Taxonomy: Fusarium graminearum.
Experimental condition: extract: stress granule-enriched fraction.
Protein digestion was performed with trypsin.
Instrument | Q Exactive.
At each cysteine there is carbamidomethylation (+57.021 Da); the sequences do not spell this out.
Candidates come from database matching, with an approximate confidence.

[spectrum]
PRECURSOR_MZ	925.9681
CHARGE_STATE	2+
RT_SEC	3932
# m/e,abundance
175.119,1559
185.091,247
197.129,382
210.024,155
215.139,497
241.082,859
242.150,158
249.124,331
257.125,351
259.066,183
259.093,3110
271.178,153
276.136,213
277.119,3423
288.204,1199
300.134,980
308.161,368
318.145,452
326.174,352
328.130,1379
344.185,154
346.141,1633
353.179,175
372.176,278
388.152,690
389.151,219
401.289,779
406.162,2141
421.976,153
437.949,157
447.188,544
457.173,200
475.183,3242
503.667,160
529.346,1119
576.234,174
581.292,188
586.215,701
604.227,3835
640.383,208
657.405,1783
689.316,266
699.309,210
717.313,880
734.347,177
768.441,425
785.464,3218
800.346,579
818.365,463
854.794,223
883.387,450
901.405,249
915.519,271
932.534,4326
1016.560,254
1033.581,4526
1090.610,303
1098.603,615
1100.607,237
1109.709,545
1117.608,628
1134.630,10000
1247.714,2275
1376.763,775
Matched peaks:
175.119 → y1 +R
288.204 → y2 +L
401.289 → y3 +I
529.346 → y4 +Q
657.405 → y5 +Q
785.464 → y6 +Q
932.534 → y7 +F
1033.581 → y8 +T
1134.630 → y9 +T
1247.714 → y10 +I
1376.763 → y11 +E
346.141 → b3 +[Gln->pyro-Glu]-QSF
475.183 → b4 +E
604.227 → b5 +E
717.313 → b6 +I
818.365 → b7 +T
271.178 → y2-NH3
640.383 → y5-NH3
768.441 → y6-NH3
1016.560 → y8-NH3
1117.608 → y9-NH3
328.130 → b3-H2O
457.173 → b4-H2O
586.215 → b5-H2O
800.346 → b7-H2O
901.405 → b8-H2O
318.145 → a3
447.188 → a4
576.234 → a5
689.316 → a6
197.129 → IT-H2O internal
215.139 → IT internal
241.082 → EE-H2O internal
242.150 → QI internal
249.124 → TF internal
257.125 → QQ internal
259.093 → EE internal
276.136 → FQ internal
277.119 → FE internal
326.174 → EIT-H2O internal
344.185 → EIT internal
372.176 → EEI internal
388.152 → FEE-H2O internal
406.162 → FEE internal
Peptide call: [Gln->pyro-Glu]-QSFEEITTFQQQILR
Probability correct: 99%
Not ruled out: none
Chemical formula: C83H127N21O27
Mass error: +0.3 ppm
Bonds covered: 12 of 14
Source protein: Ras-like protein (FUG_LOCUS350215, A0A2H3FRR1)
Organism: Gibberella zeae
Precursor neutral mass: 1849.922 Da
Order not fixed by the main ion series: Q1-F3